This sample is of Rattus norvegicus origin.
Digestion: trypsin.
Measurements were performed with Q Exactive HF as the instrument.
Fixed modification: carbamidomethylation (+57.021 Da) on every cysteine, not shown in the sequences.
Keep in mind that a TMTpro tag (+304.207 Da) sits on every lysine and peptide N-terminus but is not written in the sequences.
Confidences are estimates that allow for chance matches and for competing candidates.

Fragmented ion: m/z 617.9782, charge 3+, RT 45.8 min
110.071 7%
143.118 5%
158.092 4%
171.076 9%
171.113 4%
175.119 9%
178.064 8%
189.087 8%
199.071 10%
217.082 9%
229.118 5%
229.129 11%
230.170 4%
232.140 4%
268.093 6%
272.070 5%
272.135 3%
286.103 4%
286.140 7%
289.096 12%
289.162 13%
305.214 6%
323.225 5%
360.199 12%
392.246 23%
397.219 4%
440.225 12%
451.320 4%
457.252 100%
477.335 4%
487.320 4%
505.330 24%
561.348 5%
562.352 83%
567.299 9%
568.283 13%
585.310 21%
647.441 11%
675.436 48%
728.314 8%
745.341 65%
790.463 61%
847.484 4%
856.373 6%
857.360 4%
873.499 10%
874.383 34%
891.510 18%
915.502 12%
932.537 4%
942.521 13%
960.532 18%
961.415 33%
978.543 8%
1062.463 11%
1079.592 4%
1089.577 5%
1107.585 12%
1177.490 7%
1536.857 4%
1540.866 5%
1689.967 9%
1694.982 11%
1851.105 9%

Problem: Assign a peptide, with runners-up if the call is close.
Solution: {"SIGLDTSECQPAGGR": "99%"}

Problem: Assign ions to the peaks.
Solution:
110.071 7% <none>
143.118 5% <internal IG-CO>
158.092 4% <y1-NH3>
171.076 9% <internal TS-H2O>
171.113 4% <internal IG>
175.119 9% <y1>
178.064 8% <none>
189.087 8% <internal TS>
199.071 10% <internal DT-H2O>
217.082 9% <internal DT>
229.118 5% <internal LD>
229.129 11% <y5++>
230.170 4% <none>
232.140 4% <y2>
268.093 6% <none>
272.070 5% <none>
272.135 3% <y3-NH3>
286.103 4% <none>
286.140 7% <internal GLD>
289.096 12% <internal CQ>
289.162 13% <y3>
305.214 6% <tag ion>
323.225 5% <none>
360.199 12% <y4>
392.246 23% <b1>
397.219 4% <none>
440.225 12% <y5-NH3>
451.320 4% <none>
457.252 100% <y5>
477.335 4% <a2>
487.320 4% <b2-H2O>
505.330 24% <b2>
561.348 5% <none>
562.352 83% <b3>
567.299 9% <none>
568.283 13% <y6-NH3>
585.310 21% <y6>
647.441 11% <a4>
675.436 48% <b4>
728.314 8% <y7-NH3>
745.341 65% <y7>
790.463 61% <b5>
847.484 4% <none>
856.373 6% <y8-H2O>
857.360 4% <y8-NH3>
873.499 10% <b6-H2O>
874.383 34% <y8>
891.510 18% <b6>
915.502 12% <none>
932.537 4% <none>
942.521 13% <none>
960.532 18% <b7-H2O>
961.415 33% <y9>
978.543 8% <b7>
1062.463 11% <y10>
1079.592 4% <a8>
1089.577 5% <b8-H2O>
1107.585 12% <b8>
1177.490 7% <y11>
1536.857 4% <none>
1540.866 5% <none>
1689.967 9% <none>
1694.982 11% <none>
1851.105 9% <none>

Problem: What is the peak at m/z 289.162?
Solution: Assignment for m/z 289.162: y3, i.e. the last 3 residues (GGR), charge 1+.

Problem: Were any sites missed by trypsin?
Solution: None.